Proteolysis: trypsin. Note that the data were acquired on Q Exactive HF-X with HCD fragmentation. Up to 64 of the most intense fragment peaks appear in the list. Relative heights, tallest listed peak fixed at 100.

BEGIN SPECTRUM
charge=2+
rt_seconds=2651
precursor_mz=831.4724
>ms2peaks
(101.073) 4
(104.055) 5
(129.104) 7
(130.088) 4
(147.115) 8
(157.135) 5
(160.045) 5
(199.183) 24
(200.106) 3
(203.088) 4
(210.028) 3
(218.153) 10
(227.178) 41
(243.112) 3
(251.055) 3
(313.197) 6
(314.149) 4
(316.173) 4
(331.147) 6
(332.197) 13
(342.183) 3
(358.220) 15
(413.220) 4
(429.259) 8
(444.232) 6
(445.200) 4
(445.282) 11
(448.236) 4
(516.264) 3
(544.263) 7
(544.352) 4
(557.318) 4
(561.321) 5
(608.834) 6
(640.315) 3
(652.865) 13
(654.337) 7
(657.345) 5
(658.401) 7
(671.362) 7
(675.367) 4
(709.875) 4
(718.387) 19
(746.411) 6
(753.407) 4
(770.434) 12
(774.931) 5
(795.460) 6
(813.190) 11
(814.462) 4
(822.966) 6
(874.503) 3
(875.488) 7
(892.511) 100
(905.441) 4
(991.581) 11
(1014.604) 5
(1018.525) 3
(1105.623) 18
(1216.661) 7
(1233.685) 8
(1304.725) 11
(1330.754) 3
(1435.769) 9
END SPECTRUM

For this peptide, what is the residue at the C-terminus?
Lysine (K).

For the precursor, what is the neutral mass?
Applying (m/z − 1.00728) × 2 yields 1660.930 Da.

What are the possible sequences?
ILMAQNVPHNVLNAK (high)

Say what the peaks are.
101.073 is imm(Q); 104.055 is imm(M); 129.104 is y1-H2O+; 130.088 is y1-NH3+; 147.115 is y1+; 199.183 is a2+; 200.106 is internal AQ; 203.088 is internal MA; 218.153 is y2+; 227.178 is b2+; 243.112 is internal QN; 314.149 is internal AQN; 316.173 is internal LMA; 331.147 is internal MAQ; 332.197 is y3+; 342.183 is internal QNV; 358.220 is b3+; 413.220 is internal AQNV; 429.259 is b4+; 444.232 is internal LMAQ; 445.282 is y4+; 448.236 is internal NVPH; 544.352 is y5+; 557.318 is b5+; 561.321 is internal PHNVL; 608.834 is y11-NH3++; 652.865 is y12++; 654.337 is b6-NH3+; 658.401 is y6+; 671.362 is b6+; 675.367 is internal PHNVLN; 709.875 is y13-NH3++; 718.387 is y13++; 753.407 is b7-NH3+; 770.434 is b7+; 774.931 is y14++; 795.460 is y7+; 822.966 is precursor-NH3++; 875.488 is y8-NH3+; 892.511 is y8+; 991.581 is y9+; 1105.623 is y10+; 1216.661 is y11-NH3+; 1233.685 is y11+; 1304.725 is y12+; 1330.754 is b12+; 1435.769 is y13+

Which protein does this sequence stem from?
Protein translocase subunit SecA (secA, A0AB35G0V7, Leuconostoc gelidum), residues 464 to 478; number of other genes with the same peptide: 1.